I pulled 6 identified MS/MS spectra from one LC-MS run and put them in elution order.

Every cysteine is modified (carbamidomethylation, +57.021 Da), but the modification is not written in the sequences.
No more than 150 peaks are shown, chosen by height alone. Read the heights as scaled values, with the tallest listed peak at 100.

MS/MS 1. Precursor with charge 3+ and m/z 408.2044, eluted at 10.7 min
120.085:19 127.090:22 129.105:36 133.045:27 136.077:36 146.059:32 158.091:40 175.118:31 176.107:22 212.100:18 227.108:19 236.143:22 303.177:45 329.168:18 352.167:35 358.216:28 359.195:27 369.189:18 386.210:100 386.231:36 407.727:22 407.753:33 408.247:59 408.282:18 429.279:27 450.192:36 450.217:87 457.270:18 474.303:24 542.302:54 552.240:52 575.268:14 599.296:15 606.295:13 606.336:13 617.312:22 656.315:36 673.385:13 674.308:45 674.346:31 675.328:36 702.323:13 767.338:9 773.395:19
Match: KTQVCGVM[Oxidation]AGR
P(correct): 99%
Marked peaks: 158.091 = y1-NH3; 175.118 = y1; 303.177 = y3; 429.279 = a4; 450.217 = y4; 457.270 = b4; 542.302 = y6-CH4SO; 599.296 = b5-H2O; 606.295 = y6; 617.312 = b5; 656.315 = b6-H2O; 773.395 = b7

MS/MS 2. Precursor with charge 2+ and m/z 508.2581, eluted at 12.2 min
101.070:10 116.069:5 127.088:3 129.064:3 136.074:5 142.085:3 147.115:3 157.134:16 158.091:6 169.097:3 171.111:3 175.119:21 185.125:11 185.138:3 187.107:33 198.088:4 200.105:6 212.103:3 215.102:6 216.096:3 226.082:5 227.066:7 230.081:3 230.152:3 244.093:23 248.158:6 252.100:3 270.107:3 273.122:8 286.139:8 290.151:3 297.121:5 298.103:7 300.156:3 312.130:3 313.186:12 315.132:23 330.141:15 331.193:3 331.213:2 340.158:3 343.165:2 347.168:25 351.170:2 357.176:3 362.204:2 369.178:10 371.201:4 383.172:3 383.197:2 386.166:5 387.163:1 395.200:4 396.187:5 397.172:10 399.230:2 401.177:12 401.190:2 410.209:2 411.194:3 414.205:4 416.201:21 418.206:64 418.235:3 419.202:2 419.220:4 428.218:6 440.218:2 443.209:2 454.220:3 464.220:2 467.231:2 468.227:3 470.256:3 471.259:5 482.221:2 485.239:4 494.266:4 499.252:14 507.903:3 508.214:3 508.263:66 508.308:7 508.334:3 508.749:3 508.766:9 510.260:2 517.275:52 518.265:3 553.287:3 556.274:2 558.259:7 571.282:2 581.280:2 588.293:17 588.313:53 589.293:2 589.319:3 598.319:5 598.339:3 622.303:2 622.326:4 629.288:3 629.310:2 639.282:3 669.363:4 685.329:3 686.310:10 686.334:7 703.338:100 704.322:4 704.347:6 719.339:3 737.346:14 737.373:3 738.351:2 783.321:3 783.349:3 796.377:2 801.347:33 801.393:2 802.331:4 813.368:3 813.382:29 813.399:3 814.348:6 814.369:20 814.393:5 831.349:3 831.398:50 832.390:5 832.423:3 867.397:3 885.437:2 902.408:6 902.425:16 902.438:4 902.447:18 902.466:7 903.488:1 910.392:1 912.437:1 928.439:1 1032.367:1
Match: LAQDAVAGDR
P(correct): 90%
Marked peaks: 157.134 = a2; 158.091 = y1-NH3; 171.111 = int. AV; 175.119 = y1; 185.125 = b2; 200.105 = int. AQ; 216.096 = int. QD-CO; 244.093 = int. QD; 273.122 = y2-NH3; 286.139 = int. DAV; 290.151 = y2; 313.186 = b3; 315.132 = int. AQD; 330.141 = y3-NH3; 343.165 = y7-H2O++; 347.168 = y3; 357.176 = int. DAVA; 386.166 = int. AQDA; 401.177 = y4-NH3; 410.209 = b4-H2O; 411.194 = b4-NH3; 416.201 = y8++; 418.206 = y4; 428.218 = b4; 443.209 = y9-NH3++; 471.259 = a5; 482.221 = b5-NH3; 499.252 = b5; 508.263 = parent++; 517.275 = y5; 571.282 = y6-NH3; 588.313 = y6; 589.319 = y6 M+1; 598.319 = b6; 669.363 = b7; 685.329 = y7-H2O; 686.310 = y7-NH3; 703.338 = y7; 704.347 = y7 M+1; 813.382 = y8-H2O; 814.369 = y8-NH3; 831.398 = y8; 902.438 = y9

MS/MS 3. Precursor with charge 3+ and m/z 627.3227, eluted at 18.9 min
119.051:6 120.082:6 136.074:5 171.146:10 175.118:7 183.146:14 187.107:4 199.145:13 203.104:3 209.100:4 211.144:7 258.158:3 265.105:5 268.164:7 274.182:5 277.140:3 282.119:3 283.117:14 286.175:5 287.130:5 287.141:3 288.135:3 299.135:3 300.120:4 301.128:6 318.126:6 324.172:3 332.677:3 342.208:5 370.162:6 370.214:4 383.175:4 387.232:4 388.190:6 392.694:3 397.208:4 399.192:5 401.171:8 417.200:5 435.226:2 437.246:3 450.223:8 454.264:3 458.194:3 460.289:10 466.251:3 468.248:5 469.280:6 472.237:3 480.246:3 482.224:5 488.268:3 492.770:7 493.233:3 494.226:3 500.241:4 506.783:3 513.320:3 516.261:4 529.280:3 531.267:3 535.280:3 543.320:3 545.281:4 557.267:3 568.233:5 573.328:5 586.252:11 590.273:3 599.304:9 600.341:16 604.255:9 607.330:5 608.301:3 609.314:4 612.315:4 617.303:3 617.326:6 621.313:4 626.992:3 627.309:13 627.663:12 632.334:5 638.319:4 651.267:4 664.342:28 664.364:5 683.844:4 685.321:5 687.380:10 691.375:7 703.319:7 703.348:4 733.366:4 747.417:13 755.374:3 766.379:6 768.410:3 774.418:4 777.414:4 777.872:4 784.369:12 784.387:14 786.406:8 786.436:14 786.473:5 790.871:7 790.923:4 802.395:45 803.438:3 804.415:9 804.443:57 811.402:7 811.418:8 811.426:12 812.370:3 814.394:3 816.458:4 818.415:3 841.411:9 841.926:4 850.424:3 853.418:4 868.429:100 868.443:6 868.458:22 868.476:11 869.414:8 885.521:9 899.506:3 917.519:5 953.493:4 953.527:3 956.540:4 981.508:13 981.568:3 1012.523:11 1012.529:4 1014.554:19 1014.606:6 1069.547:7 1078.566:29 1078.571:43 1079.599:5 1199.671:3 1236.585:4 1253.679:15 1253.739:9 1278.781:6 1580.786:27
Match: VVSETTGQPIGFGM[Oxidation]SVVR
P(correct): 99%
Marked peaks: 120.082 = F immonium; 171.146 = a2; 175.118 = y1; 199.145 = b2; 268.164 = b3-H2O; 274.182 = y2; 286.175 = b3; 300.120 = int. SET-H2O; 318.126 = int. SET; 332.677 = y6++; 397.208 = b4-H2O; 417.200 = int. VSET; 460.289 = y4; 488.268 = a5; 516.261 = b5; 531.267 = y10-NH3++; 543.320 = y5-CH4SO; 599.304 = b6-H2O; 600.341 = y6-CH4SO; 607.330 = y5; 617.326 = b6; 621.313 = parent-H2O+++; 632.334 = y12++; 664.342 = y6; 733.366 = y14++; 747.417 = y7-CH4SO; 784.387 = b8-H2O; 802.395 = b8; 811.418 = y7; 841.411 = y16++; 850.424 = y8-H2O; 868.429 = y8; 917.519 = y9-CH4SO; 981.508 = y9; 1012.529 = b10; 1069.547 = b11; 1078.571 = y10

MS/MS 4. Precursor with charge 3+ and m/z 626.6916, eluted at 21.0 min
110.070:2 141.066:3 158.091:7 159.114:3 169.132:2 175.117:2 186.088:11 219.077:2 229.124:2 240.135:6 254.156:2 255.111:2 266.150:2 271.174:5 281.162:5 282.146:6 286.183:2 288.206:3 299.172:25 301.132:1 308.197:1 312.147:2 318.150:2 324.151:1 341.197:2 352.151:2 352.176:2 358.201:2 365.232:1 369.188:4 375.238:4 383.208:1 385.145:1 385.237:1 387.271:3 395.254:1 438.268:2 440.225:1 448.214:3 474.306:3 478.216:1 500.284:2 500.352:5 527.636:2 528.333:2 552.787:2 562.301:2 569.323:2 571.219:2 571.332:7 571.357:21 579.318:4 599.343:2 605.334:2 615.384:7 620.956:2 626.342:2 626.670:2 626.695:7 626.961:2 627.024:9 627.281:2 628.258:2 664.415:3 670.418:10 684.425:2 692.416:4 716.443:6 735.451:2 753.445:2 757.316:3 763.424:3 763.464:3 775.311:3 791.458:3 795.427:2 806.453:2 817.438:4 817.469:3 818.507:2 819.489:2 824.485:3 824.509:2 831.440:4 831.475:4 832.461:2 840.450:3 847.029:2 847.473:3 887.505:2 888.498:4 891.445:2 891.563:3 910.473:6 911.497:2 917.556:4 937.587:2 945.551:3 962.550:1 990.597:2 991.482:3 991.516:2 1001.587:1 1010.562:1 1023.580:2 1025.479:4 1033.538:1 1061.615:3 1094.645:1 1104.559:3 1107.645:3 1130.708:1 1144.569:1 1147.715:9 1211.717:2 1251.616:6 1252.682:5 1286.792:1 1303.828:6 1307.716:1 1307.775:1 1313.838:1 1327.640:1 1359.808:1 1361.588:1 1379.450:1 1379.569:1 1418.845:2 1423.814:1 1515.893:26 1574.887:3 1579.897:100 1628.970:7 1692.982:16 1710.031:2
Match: NALPDRPLIAM[Oxidation]VPVSLR
P(correct): 99%
Marked peaks: 158.091 = a2; 175.117 = y1; 186.088 = b2; 271.174 = a3; 281.162 = b3-H2O; 282.146 = b3-NH3; 286.183 = y5++; 288.206 = y2; 299.172 = b3; 318.150 = int. AM[Oxidation]V; 369.188 = int. PDR; 375.238 = y3; 474.306 = y4; 571.357 = y5; 626.695 = parent+++; 627.024 = parent+++ M+1; 670.418 = y6; 684.425 = y12++; 817.469 = y7; 888.498 = y8; 937.587 = y9-CH4SO; 1001.587 = y9; 1061.615 = b10; 1211.717 = y11; 1303.828 = y12-CH4SO; 1307.716 = b12; 1418.845 = y13-CH4SO; 1579.897 = y14; 1692.982 = y15

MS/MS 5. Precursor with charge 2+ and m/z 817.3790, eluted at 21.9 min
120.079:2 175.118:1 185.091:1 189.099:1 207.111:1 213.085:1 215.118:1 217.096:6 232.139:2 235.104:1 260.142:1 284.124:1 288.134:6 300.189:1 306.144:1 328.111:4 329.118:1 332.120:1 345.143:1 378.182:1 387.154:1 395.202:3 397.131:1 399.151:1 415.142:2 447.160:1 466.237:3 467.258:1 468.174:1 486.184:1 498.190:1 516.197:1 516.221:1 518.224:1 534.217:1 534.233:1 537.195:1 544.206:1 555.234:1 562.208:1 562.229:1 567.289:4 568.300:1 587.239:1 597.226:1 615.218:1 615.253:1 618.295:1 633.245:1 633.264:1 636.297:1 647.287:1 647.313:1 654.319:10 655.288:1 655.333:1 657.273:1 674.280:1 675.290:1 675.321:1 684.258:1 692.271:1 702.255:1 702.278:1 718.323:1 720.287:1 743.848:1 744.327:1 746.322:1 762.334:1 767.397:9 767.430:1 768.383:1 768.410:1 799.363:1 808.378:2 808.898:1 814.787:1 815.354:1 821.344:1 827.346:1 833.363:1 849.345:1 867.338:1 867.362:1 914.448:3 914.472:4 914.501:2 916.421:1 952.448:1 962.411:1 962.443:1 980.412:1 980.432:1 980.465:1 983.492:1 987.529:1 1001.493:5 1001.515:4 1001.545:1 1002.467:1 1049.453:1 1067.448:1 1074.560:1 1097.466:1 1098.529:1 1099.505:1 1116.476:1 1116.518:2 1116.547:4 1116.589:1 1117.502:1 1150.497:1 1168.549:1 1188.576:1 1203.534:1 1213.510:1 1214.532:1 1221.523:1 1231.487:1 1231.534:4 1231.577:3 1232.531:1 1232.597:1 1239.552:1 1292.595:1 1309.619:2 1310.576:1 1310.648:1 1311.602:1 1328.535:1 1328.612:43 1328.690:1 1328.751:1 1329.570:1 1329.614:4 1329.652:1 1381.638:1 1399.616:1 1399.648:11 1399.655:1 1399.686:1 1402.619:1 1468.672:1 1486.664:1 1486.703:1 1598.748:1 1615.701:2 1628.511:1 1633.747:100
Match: FSAPDDSFLSTAYGR
P(correct): 99%
Marked peaks: 120.079 = F immonium; 175.118 = y1; 185.091 = int. PD-CO; 207.111 = a2; 213.085 = int. PD; 217.096 = b2-H2O; 232.139 = y2; 235.104 = b2; 284.124 = int. APD; 288.134 = b3-H2O; 306.144 = b3; 328.111 = int. PDD; 329.118 = int. PDD M+1; 378.182 = y3-NH3; 395.202 = y3; 399.151 = int. APDD; 415.142 = int. PDDS; 466.237 = y4; 518.224 = b5; 567.289 = y5; 633.245 = b6; 636.297 = y6-H2O; 654.319 = y6; 702.278 = b7-H2O; 720.287 = b7; 743.848 = y14++; 767.397 = y7; 808.378 = parent-H2O++; 849.345 = b8-H2O; 867.338 = b8; 914.472 = y8; 962.411 = b9-H2O; 980.432 = b9; 983.492 = y9-H2O; 1001.515 = y9; 1049.453 = b10-H2O; 1067.448 = b10; 1098.529 = y10-H2O; 1099.505 = y10-NH3; 1116.518 = y10; 1150.497 = b11-H2O; 1214.532 = y11-NH3; 1221.523 = b12-H2O; 1231.577 = y11; 1239.552 = b12; 1310.576 = y12-H2O; 1311.602 = y12-NH3; 1328.612 = y12; 1381.638 = y13-H2O; 1399.648 = y13; 1402.619 = b13; 1468.672 = y14-H2O; 1486.664 = y14; 1633.747 = parent

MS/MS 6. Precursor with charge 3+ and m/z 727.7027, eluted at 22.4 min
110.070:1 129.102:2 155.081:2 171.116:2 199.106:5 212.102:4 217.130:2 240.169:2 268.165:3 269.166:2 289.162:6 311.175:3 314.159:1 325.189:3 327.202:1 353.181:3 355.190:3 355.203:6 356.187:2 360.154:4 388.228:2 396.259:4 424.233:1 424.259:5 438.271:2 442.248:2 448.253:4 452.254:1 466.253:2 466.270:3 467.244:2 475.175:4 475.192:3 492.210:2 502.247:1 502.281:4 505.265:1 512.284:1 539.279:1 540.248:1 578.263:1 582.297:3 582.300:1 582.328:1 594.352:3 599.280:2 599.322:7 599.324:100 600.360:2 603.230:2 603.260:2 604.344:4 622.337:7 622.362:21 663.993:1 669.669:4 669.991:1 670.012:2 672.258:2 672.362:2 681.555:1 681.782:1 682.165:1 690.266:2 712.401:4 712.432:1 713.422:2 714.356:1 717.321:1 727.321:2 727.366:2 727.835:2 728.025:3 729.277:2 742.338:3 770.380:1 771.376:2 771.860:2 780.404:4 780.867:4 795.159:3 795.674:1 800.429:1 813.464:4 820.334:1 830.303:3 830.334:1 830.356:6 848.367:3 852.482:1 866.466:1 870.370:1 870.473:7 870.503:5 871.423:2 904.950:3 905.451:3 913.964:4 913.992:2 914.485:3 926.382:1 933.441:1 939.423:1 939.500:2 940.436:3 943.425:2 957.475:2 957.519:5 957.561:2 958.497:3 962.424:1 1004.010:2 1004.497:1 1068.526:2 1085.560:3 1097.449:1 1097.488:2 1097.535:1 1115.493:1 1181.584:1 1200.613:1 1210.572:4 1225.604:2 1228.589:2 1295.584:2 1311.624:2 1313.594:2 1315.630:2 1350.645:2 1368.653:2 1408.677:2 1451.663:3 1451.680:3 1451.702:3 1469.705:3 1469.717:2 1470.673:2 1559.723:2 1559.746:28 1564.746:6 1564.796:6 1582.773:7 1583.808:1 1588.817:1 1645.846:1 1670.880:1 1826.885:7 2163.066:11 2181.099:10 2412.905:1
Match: GVPTPGLPFDDQSGTIPNVGGR
P(correct): 99%
Marked peaks: 129.102 = a2; 155.081 = int. PG; 199.106 = int. PT; 212.102 = int. PN; 268.165 = int. PGL; 289.162 = y3; 311.175 = int. PNV; 325.189 = int. IPN; 327.202 = a4; 353.181 = int. PTPG; 355.203 = b4; 360.154 = int. PFD; 388.228 = y4; 424.259 = a5; 452.254 = b5; 466.270 = int. PTPGL; 502.281 = y5; 512.284 = int. PGLPF; 582.297 = y6-NH3; 599.324 = y6; 604.344 = b7-H2O; 622.362 = b7; 712.401 = y7; 771.376 = y15-H2O++; 771.860 = y15-NH3++; 813.464 = y8; 852.482 = y9-H2O; 866.466 = b9; 870.473 = y9; 904.950 = y18-H2O++; 905.451 = y18-H2O++ M+1; 913.964 = y18++; 939.500 = y10-H2O; 957.519 = y10; 1004.010 = y20-H2O++; 1004.497 = y20-NH3++; 1068.526 = y11-NH3; 1085.560 = y11; 1200.613 = y12; 1311.624 = b13; 1315.630 = y13; 1350.645 = b14-H2O; 1368.653 = b14; 1451.680 = b15-H2O; 1469.705 = b15; 1559.746 = y15; 1564.746 = b16-H2O; 1582.773 = b16; 1826.885 = y18; 2181.099 = parent

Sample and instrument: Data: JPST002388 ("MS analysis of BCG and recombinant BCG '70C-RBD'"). Digestion was done with trypsin. Which instrument? TripleTOF 5600.